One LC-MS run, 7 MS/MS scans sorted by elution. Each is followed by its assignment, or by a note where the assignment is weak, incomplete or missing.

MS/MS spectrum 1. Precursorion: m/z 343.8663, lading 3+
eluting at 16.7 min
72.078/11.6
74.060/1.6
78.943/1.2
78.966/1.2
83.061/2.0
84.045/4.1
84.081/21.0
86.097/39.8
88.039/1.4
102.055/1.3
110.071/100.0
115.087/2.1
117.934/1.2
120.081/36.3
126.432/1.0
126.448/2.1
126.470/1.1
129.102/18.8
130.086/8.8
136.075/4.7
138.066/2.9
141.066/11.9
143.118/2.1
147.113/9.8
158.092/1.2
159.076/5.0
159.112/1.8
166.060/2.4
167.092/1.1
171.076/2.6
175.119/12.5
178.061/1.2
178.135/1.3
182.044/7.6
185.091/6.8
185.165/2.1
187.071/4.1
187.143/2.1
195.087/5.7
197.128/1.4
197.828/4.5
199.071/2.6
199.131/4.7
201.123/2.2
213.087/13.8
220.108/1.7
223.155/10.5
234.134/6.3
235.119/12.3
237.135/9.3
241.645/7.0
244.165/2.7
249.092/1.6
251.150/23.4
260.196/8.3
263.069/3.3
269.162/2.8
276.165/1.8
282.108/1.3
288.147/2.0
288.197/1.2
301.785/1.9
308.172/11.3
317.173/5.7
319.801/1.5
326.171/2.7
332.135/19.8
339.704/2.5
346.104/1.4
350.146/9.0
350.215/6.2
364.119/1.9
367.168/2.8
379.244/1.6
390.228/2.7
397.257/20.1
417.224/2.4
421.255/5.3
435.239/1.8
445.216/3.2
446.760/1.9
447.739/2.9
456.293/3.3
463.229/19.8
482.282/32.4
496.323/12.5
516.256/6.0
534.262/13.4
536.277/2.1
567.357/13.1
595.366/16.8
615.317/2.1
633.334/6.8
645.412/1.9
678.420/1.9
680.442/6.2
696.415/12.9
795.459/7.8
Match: HPDIAVHLK
Confidence: 99%
Theoretical neutral mass: 1028.5767 Da
Explained intensity: 63%
Cleavages seen: 8 of 8
Protein match: Cullin-1 (SMACR_07196, A0A8S8ZRM1)
Location: 281-289
Measured neutral mass: 1028.577 Da
Specificity: one end was not made by the enzyme
Marked peaks: 147.113 is y1+; 74.060 is y1++; 260.196 is y2+; 397.257 is y3+; 199.131 is y3++; 496.323 is y4+; 567.357 is y5+; 680.442 is y6+; 795.459 is y7+; 446.760 is y8++; 235.119 is b2+; 350.146 is b3+; 463.229 is b4+; 534.262 is b5+; 633.334 is b6+; 317.173 is b6++; 129.102 is y1-H2O+; 130.086 is y1-NH3+; 379.244 is y3-H2O+; 332.135 is b3-H2O+; 445.216 is b4-H2O+; 516.256 is b5-H2O+; 615.317 is b6-H2O+; 185.091 is internal PD-CO; 213.087 is internal PD; 223.155 is internal HL-CO; 237.135 is internal VH; 251.150 is internal HL; 308.172 is internal AVH; 326.171 is internal PDI; 350.215 is internal VHL; 421.255 is internal IAVH; 84.081 is Imm-K-NH3; 86.097 is Imm-L/I; 88.039 is Imm-D; 110.071 is Imm-H

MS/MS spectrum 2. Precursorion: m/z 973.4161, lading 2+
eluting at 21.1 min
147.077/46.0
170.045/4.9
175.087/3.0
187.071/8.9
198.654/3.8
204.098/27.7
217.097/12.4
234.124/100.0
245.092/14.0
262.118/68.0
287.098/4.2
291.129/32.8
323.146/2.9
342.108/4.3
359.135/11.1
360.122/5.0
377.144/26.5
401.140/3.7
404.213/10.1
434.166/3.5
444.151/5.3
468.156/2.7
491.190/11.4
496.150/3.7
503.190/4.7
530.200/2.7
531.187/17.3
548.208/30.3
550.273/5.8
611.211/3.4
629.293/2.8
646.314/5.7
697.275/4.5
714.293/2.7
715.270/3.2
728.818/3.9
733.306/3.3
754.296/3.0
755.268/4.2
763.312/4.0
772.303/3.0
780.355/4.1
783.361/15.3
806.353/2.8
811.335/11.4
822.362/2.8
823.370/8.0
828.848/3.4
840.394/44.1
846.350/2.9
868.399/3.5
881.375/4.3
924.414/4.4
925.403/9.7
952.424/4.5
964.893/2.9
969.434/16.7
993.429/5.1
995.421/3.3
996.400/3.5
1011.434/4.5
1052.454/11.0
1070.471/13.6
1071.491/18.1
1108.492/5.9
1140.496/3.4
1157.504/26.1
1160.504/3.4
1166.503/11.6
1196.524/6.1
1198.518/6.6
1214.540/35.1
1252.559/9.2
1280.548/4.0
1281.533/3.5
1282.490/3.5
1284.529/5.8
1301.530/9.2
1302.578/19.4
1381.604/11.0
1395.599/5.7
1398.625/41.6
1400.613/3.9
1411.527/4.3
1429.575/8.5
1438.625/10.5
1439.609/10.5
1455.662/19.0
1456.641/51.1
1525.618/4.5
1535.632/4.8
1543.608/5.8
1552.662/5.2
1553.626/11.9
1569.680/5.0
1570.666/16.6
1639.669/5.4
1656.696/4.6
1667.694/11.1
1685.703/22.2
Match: NFDNGPSGSTEGHQNLSGQ
Confidence: 99%
Theoretical neutral mass: 1944.8198 Da
Explained intensity: 65%
Cleavages seen: 15 of 18
Protein match: Uncharacterized protein (SMACR_06207, A0A8S8ZUM5)
Location: 178-196
Measured neutral mass: 1944.818 Da
Specificity: one end was not made by the enzyme
Marked peaks: 147.077 is y1+; 204.098 is y2+; 291.129 is y3+; 404.213 is y4+; 646.314 is y6+; 783.361 is y7+; 840.394 is y8+; 969.434 is y9+; 1070.471 is y10+; 1157.504 is y11+; 1214.540 is y12+; 1398.625 is y14+; 1455.662 is y15+; 1569.680 is y16+; 262.118 is b2+; 377.144 is b3+; 491.190 is b4+; 548.208 is b5+; 187.071 is y2-NH3+; 629.293 is y6-NH3+; 823.370 is y8-NH3+; 952.424 is y9-NH3+; 1140.496 is y11-NH3+; 1196.524 is y12-H2O+; 1284.529 is y13-NH3+; 1381.604 is y14-NH3+; 1438.625 is y15-NH3+; 1552.662 is y16-NH3+; 1667.694 is y17-NH3+; 245.092 is b2-NH3+; 359.135 is b3-H2O+; 360.122 is b3-NH3+; 530.200 is b5-H2O+; 531.187 is b5-NH3+; 714.293 is b7-H2O+; 715.270 is b7-NH3+; 1282.490 is b13-H2O+; 1411.527 is b14-NH3+; 763.312 is b15-NH3++; 234.124 is a2+; 964.893 is p-NH3++; 287.098 is internal DNG; 323.146 is internal GHQ; 434.166 is internal FDNG

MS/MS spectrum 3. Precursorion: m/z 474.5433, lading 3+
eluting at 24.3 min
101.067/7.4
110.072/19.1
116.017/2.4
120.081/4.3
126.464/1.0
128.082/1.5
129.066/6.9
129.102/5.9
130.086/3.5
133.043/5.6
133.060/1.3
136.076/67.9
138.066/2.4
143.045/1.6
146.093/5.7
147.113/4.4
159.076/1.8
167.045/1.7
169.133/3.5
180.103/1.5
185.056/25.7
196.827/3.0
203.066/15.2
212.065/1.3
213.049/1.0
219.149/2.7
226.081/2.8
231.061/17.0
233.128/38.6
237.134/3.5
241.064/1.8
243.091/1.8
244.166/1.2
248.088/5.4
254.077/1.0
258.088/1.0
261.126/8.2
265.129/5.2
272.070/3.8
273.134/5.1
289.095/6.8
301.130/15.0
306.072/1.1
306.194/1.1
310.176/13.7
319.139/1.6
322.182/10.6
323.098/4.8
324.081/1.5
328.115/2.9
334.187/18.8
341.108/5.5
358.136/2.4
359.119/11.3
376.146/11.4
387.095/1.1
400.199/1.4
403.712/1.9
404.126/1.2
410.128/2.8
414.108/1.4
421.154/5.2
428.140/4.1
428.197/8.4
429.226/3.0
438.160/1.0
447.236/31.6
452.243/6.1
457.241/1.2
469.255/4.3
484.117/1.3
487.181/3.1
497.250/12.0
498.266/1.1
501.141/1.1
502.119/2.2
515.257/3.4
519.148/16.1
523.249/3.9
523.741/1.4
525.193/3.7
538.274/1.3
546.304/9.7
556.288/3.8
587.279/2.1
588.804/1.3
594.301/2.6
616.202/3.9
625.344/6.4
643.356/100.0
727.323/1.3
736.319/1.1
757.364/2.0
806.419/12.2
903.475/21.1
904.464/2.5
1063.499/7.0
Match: DDQC(+57.02)PYPVHYK
Confidence: 99%
Theoretical neutral mass: 1420.6082 Da
Explained intensity: 67%
Cleavages seen: 9 of 10
Protein match: AA1-like domain-containing protein (SMACR_04579, A0A8S9A4B2)
Location: 42-52
Measured neutral mass: 1420.608 Da
Specificity: one end was not made by the enzyme
Marked peaks: 147.113 is y1+; 310.176 is y2+; 447.236 is y3+; 546.304 is y4+; 643.356 is y5+; 322.182 is y5++; 806.419 is y6+; 403.712 is y6++; 903.475 is y7+; 452.243 is y7++; 1063.499 is y8+; 231.061 is b2+; 359.119 is b3+; 519.148 is b4+; 616.202 is b5+; 129.102 is y1-H2O+; 130.086 is y1-NH3+; 429.226 is y3-H2O+; 523.741 is y8-NH3++; 213.049 is b2-H2O+; 341.108 is b3-H2O+; 501.141 is b4-H2O+; 502.119 is b4-NH3+; 203.066 is a2+; 237.134 is internal VH; 258.088 is internal C(+57.02)P; 273.134 is internal HY-CO; 289.095 is internal QC(+57.02); 301.130 is internal HY; 334.187 is internal PVH; 400.199 is internal VHY; 404.126 is internal DQC(+57.02); 421.154 is internal C(+57.02)PY; 457.241 is internal PYPV; 497.250 is internal YPVH; 594.301 is internal PYPVH; 757.364 is internal PYPVHY; 110.072 is Imm-H; 133.043 is Imm-C(cam); 136.076 is Imm-Y

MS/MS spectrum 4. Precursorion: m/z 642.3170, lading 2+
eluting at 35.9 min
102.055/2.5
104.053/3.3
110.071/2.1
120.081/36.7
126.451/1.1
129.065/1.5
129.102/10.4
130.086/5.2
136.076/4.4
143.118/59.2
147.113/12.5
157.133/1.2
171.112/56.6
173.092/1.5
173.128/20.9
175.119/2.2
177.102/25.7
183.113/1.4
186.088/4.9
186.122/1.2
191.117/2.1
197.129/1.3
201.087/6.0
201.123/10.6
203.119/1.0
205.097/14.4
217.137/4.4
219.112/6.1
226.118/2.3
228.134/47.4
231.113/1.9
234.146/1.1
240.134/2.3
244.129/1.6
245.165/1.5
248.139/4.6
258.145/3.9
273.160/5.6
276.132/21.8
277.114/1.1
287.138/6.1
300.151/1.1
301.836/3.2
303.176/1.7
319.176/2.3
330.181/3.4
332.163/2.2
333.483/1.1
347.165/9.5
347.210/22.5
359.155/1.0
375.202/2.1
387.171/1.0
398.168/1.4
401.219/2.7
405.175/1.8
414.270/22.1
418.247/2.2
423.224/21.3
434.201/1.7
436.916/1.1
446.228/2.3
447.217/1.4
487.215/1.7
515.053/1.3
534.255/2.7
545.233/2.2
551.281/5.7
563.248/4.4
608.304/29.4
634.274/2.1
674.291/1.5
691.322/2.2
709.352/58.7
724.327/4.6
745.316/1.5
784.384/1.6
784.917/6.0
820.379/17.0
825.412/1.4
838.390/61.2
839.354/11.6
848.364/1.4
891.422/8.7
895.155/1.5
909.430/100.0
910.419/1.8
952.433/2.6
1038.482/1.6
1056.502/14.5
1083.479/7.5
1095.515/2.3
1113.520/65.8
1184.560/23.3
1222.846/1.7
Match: VAGFAETGQFEK
Confidence: 99%
Theoretical neutral mass: 1282.6194 Da
Explained intensity: 80%
Cleavages seen: 10 of 11
Protein match: Clathrin heavy chain (SMACR_05963, A0A8S8ZQY1)
Location: 492-503
Measured neutral mass: 1282.619 Da
Specificity: one end was not made by the enzyme
Marked peaks: 147.113 is y1+; 423.224 is y3+; 551.281 is y4+; 608.304 is y5+; 709.352 is y6+; 838.390 is y7+; 909.430 is y8+; 1056.502 is y9+; 1113.520 is y10+; 1184.560 is y11+; 171.112 is b2+; 228.134 is b3+; 375.202 is b4+; 129.102 is y1-H2O+; 130.086 is y1-NH3+; 258.145 is y2-H2O+; 534.255 is y4-NH3+; 820.379 is y7-H2O+; 891.422 is y8-H2O+; 1038.482 is y9-H2O+; 1095.515 is y10-H2O+; 143.118 is a2+; 347.210 is a4+; 129.065 is internal AG; 173.092 is internal AE-CO; 177.102 is internal GF-CO; 186.088 is internal GQ; 191.117 is internal FA-CO; 201.087 is internal AE; 205.097 is internal GF; 219.112 is internal FA; 248.139 is internal QF-CO; 276.132 is internal QF; 287.138 is internal TGQ; 359.155 is internal AETG; 405.175 is internal QFE; 434.201 is internal TGQF; 102.055 is Imm-E; 120.081 is Imm-F

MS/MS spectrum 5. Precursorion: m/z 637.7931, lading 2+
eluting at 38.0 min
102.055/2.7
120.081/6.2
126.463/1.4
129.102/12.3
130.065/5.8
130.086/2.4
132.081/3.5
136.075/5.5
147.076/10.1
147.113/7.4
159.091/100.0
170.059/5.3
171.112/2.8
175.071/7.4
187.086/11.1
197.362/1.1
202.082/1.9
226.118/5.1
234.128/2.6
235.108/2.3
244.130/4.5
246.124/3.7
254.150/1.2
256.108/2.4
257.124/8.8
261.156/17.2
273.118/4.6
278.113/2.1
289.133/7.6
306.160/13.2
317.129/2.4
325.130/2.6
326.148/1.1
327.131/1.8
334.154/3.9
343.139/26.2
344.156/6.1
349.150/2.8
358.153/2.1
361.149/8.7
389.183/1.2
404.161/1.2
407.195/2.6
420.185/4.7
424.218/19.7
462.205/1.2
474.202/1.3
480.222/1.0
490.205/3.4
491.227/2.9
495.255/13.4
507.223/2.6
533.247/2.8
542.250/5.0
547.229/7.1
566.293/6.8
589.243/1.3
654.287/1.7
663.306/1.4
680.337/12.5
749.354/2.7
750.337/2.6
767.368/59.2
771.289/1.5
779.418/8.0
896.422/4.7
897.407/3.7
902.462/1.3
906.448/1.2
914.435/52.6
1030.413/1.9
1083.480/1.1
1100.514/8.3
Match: SSWFSNAAYNK
Confidence: 99%
Theoretical neutral mass: 1273.5728 Da
Explained intensity: 81%
Cleavages seen: 9 of 10
Protein match: MSC1 protein (SMACR_07332, A0A8S8ZCX6)
Location: 20-30
Measured neutral mass: 1273.572 Da
Specificity: one end was not made by the enzyme
Marked peaks: 147.113 is y1+; 261.156 is y2+; 424.218 is y3+; 495.255 is y4+; 566.293 is y5+; 680.337 is y6+; 767.368 is y7+; 914.435 is y8+; 1100.514 is y9+; 175.071 is b2+; 361.149 is b3+; 129.102 is y1-H2O+; 130.086 is y1-NH3+; 244.130 is y2-NH3+; 407.195 is y3-NH3+; 663.306 is y6-NH3+; 749.354 is y7-H2O+; 750.337 is y7-NH3+; 896.422 is y8-H2O+; 897.407 is y8-NH3+; 1083.480 is y9-NH3+; 542.250 is y9-NH3++; 343.139 is b3-H2O+; 490.205 is b4-H2O+; 147.076 is a2+; 202.082 is internal SN; 235.108 is internal FS; 257.124 is internal NAA; 273.118 is internal SNA; 278.113 is internal YN; 306.160 is internal WF-CO; 334.154 is internal WF; 344.156 is internal SNAA; 349.150 is internal FSN; 420.185 is internal FSNA; 120.081 is Imm-F; 136.075 is Imm-Y; 159.091 is Imm-W

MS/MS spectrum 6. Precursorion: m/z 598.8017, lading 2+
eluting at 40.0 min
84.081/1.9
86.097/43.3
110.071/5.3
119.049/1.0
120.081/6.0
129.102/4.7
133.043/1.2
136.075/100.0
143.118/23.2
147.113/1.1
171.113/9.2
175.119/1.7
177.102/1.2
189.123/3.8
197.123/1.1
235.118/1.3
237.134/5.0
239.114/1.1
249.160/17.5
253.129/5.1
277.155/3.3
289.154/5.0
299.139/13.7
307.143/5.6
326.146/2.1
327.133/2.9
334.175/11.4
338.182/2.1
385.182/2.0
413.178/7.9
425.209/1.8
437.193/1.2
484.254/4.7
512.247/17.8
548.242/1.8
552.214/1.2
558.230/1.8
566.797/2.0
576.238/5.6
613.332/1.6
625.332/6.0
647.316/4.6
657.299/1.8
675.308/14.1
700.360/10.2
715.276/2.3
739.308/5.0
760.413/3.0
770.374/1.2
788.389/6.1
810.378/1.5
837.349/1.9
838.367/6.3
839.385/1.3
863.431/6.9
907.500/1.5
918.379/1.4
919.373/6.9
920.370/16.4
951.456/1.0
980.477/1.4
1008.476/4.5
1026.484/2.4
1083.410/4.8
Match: GLYYSSTHVIG
Confidence: 60%
Measured neutral mass: 1195.589 Da
Marked peaks: 189.123 is y2+; 613.332 is y6+; 700.360 is y7+; 863.431 is y8+; 1026.484 is y9+; 171.113 is b2+; 334.175 is b3+; 1008.476 is b9+; 143.118 is a2+; 980.477 is a9+; 237.134 is internal HV; 239.114 is internal TH; 249.160 is internal LY-CO; 277.155 is internal LY; 299.139 is internal YY-CO; 326.146 is internal STH; 327.133 is internal YY; 338.182 is internal THV; 413.178 is internal SSTH; 86.097 is Imm-L/I; 110.071 is Imm-H; 136.075 is Imm-Y

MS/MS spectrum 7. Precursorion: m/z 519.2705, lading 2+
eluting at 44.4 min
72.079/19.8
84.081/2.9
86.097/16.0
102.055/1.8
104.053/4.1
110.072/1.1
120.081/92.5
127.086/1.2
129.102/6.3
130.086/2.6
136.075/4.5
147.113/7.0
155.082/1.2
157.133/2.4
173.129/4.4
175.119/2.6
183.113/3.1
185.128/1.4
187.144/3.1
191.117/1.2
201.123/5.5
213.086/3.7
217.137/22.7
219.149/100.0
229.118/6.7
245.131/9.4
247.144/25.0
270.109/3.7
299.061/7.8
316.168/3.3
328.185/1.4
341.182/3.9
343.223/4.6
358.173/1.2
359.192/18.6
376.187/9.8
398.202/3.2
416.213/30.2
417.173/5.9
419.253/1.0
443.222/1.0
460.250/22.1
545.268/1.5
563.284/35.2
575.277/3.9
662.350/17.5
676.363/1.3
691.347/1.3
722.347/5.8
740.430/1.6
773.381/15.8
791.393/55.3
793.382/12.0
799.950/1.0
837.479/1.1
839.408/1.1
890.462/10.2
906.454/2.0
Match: FVEVFGPDK
Confidence: 99%
Theoretical neutral mass: 1036.5229 Da
Explained intensity: 76%
Cleavages seen: 7 of 8
Protein match: Alpha-1,4 glucan phosphorylase (SMACR_09126, A0A8S8ZGG3)
Location: 521-529
Measured neutral mass: 1036.526 Da
Specificity: one end was not made by the enzyme
Marked peaks: 147.113 is y1+; 359.192 is y3+; 416.213 is y4+; 563.284 is y5+; 662.350 is y6+; 791.393 is y7+; 890.462 is y8+; 247.144 is b2+; 376.187 is b3+; 129.102 is y1-H2O+; 130.086 is y1-NH3+; 341.182 is y3-H2O+; 398.202 is y4-H2O+; 545.268 is y5-H2O+; 773.381 is y7-H2O+; 358.173 is b3-H2O+; 219.149 is a2+; 127.086 is internal GP-CO; 155.082 is internal GP; 201.123 is internal VE-CO; 213.086 is internal PD; 229.118 is internal VE; 270.109 is internal GPD; 328.185 is internal VEV; 72.079 is Imm-V; 84.081 is Imm-K-NH3; 102.055 is Imm-E; 120.081 is Imm-F

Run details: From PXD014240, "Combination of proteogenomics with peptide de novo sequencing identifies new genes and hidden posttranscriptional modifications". Taxonomy: Sordaria macrospora. Sample details: strain: R19027 (wild type); genotype: wild type; genome: PRJNA391581; material: mycelium; time: 7 days; medium: BMM liquid medium; method: trypsin digestion, pH 8. Proteins were cut into peptides with trypsin.